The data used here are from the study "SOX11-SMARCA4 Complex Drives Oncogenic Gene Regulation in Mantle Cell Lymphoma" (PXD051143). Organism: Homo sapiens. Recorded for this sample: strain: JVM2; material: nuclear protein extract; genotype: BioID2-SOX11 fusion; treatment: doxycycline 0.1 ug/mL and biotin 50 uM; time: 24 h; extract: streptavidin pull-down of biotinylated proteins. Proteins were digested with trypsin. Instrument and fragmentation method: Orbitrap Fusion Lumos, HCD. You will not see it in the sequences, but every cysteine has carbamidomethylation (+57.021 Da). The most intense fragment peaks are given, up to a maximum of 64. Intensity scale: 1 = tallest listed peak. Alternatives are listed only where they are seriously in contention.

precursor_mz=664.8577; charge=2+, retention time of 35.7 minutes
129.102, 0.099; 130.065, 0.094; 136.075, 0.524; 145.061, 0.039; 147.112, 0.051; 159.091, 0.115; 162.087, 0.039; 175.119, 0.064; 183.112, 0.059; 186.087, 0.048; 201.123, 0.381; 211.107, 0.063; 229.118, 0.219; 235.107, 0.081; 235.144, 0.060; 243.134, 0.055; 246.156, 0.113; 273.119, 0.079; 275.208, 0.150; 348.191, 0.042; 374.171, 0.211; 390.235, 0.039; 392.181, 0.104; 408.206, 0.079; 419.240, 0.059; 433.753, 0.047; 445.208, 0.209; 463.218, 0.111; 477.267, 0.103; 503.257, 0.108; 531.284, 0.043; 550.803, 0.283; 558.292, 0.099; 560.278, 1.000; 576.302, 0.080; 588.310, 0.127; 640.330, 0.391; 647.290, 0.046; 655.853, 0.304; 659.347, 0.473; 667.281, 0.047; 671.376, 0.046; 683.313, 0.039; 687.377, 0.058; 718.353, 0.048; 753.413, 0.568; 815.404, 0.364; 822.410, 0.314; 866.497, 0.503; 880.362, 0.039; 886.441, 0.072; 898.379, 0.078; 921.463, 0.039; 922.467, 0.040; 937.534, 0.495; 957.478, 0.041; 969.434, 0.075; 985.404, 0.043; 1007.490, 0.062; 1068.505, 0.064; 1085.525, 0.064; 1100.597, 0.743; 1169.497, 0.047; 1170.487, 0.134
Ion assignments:
mz,ion
147.112,y1+ +K
275.208,y2+ +K
390.235,y3+ +D
477.267,y4+ +S
640.330,y5+ +Y
753.413,y6+ +L
866.497,y7+ +L
433.753,y7++
937.534,y8+ +A
1100.597,y9+ +Y
550.803,y9++
229.118,b2+ +EV
392.181,b3+ +Y
463.218,b4+ +A
576.302,b5+ +L
129.102,y1-H2O+
211.107,b2-H2O+
374.171,b3-H2O+
445.208,b4-H2O+
558.292,b5-H2O+
671.376,b6-H2O+
921.463,b8-H2O+
201.123,a2+
655.853,precursor-H2O++
235.107,int YA
348.191,int YAL
136.075,immonium Y
922.467,b8-H2O+ 13C
Top candidate: EVYALLYSDKK
Match probability: 0.99
PTMs: none
Bond coverage: 9 of 10
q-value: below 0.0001
Observed mass: 1327.701 Da